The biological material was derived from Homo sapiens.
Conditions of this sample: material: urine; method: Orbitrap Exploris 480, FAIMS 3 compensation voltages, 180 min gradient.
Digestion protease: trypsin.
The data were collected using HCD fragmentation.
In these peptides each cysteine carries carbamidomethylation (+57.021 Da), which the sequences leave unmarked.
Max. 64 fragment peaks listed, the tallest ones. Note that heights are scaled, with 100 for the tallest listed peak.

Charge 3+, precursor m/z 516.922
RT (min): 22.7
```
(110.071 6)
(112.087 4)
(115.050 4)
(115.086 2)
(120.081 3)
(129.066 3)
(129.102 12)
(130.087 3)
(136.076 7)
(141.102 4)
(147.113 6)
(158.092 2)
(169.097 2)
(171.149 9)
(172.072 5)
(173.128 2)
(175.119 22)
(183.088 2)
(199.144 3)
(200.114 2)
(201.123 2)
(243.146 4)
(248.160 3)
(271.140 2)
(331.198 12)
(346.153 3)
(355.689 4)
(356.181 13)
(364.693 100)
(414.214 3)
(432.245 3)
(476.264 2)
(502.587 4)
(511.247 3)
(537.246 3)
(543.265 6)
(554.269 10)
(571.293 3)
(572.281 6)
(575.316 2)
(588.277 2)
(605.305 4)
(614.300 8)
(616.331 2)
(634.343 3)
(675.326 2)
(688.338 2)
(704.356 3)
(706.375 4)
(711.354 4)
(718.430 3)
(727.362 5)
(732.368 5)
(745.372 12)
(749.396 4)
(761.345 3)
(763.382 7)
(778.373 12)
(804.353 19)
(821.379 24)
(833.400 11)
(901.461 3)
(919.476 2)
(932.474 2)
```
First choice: (+43.01)-RYIETDPANRDR - tentative
Observed mass: 1547.744 Da
Fragment matches:
```
(110.071 6) [?]
(112.087 4) [immonium R-17]
(115.050 4) [?]
(115.086 2) [?]
(120.081 3) [?]
(129.066 3) [?]
(129.102 12) [?]
(130.087 3) [?]
(136.076 7) [immonium Y]
(141.102 4) [int(PA-28)]
(147.113 6) [?]
(158.092 2) [y1-17]
(169.097 2) [int(PA)]
(171.149 9) [?]
(172.072 5) [?]
(173.128 2) [?]
(175.119 22) [y1]
(183.088 2) [?]
(199.144 3) [?]
(200.114 2) [b1]
(201.123 2) [?]
(243.146 4) [?]
(248.160 3) [?]
(271.140 2) [?]
(331.198 12) [?]
(346.153 3) [b2-17]
(355.689 4) [y6-18^2]
(356.181 13) [y6-17^2]
(364.693 100) [y6^2]
(414.214 3) [?]
(432.245 3) [?]
(476.264 2) [b3]
(502.587 4) [?]
(511.247 3) [precursor-17^3]
(537.246 3) [?]
(543.265 6) [y4-17]
(554.269 10) [int(PANRD)]
(571.293 3) [?]
(572.281 6) [?]
(575.316 2) [?]
(588.277 2) [b4-17]
(605.305 4) [b4]
(614.300 8) [y5-17]
(616.331 2) [?]
(634.343 3) [?]
(675.326 2) [y11^2]
(688.338 2) [b5-18]
(704.356 3) [?]
(706.375 4) [?]
(711.354 4) [y6-17]
(718.430 3) [?]
(727.362 5) [?]
(732.368 5) [?]
(745.372 12) [?]
(749.396 4) [?]
(761.345 3) [?]
(763.382 7) [?]
(778.373 12) [?]
(804.353 19) [b6-17]
(821.379 24) [b6]
(833.400 11) [?]
(901.461 3) [?]
(919.476 2) [?]
(932.474 2) [?]
```